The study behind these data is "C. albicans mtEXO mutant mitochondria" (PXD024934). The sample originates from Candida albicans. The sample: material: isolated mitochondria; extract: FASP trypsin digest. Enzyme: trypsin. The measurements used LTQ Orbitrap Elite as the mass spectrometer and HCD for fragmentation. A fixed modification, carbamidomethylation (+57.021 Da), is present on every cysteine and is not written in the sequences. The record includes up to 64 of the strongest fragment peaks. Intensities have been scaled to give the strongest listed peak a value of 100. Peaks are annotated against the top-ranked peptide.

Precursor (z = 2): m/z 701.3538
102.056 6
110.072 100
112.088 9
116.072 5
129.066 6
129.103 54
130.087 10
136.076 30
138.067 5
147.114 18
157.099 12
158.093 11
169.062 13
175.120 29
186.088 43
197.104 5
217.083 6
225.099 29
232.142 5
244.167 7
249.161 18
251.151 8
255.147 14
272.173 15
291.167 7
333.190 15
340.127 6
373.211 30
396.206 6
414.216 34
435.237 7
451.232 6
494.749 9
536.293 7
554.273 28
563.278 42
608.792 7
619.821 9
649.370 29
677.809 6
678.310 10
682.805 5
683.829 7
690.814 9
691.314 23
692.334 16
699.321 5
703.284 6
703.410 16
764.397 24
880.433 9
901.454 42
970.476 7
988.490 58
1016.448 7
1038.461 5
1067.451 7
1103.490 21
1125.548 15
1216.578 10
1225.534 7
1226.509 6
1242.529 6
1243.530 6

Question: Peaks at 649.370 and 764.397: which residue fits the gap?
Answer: The residue mass of aspartate (D) is 115.027, which matches the gap of 115.027.

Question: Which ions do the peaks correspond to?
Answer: 175.120 = y1 +R; 272.173 = y2 +P; 435.237 = y3 +Y; 649.370 = y5 +LT; 764.397 = y6 +D; 901.454 = y7 +H; 451.232 = y7^2; 988.490 = y8 +S; 494.749 = y8^2; 1125.548 = y9 +H; 563.278 = y9^2; 619.821 = y10^2 +L; 414.216 = b3 +YLH; 158.093 = y1-NH3; 255.147 = y2-NH3; 970.476 = y8-H2O; 554.273 = y9-H2O^2; 396.206 = b3-H2O; 249.161 = a2; 197.104 = int(HS-CO); 225.099 = int(HS); 251.151 = int(LH); 340.127 = int(SHD); 110.072 = imm. H; 112.088 = imm. R-NH3; 136.076 = imm. Y

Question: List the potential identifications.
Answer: YLHSHDLTYPR
Reliability: high, 99%
Also possible: none

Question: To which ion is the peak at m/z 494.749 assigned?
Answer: Ion: y8^2. m/z: 494.749. Corresponds to the last 8 residues (SHDLTYPR), charge 2+.